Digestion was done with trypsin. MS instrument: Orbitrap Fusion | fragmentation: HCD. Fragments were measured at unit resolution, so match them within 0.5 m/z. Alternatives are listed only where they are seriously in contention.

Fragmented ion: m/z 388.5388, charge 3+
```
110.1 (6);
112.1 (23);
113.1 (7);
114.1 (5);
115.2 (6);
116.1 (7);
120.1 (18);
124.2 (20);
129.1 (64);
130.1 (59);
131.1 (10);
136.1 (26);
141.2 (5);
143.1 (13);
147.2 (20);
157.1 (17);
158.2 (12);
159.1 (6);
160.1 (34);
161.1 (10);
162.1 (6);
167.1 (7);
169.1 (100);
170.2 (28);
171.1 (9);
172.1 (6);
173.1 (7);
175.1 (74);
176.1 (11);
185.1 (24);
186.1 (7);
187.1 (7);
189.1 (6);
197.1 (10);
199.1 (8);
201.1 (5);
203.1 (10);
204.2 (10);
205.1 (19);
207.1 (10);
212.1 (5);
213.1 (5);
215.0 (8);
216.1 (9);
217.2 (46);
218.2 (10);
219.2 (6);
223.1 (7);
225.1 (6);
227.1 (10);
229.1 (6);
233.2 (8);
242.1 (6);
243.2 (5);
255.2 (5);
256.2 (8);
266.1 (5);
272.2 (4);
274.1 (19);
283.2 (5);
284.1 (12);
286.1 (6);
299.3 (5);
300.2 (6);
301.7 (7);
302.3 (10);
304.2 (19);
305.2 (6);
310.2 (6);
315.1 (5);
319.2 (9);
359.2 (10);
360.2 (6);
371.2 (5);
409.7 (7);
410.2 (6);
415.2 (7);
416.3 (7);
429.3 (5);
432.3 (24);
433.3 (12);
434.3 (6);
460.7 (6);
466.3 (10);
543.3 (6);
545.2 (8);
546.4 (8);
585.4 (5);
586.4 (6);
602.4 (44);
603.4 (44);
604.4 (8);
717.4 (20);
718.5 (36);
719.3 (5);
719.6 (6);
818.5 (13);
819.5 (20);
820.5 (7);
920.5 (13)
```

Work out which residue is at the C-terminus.
That is arginine (R).

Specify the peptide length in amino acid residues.
A total of 10 residues.

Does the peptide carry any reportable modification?
No.

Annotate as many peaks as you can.
175.1: y1+ +R
304.2: y2+ +E
432.3: y3+ +K
545.2: y4+ +L
602.4: y5+ +G
717.4: y6+ +D
359.2: y6++
818.5: y7+ +T
409.7: y7++
310.2: b6++
157.1: y1-H2O+
415.2: y3-NH3+
227.1: b2-H2O+
217.2: a2+

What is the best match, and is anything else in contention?
- LMTTDGLKER	near certain

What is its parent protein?
Sugar phosphate transporter domain-containing protein (AB1Y20_005503, A0AB34J6Q9), residues 198 to 207.

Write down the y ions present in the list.
y1, y2, y3, y4, y5, y6 and y7.

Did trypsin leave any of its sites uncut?
1: after K8.

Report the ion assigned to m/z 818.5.
What appears at m/z 818.5 is y7+, namely the last 7 residues (TDGLKER), charge 1+.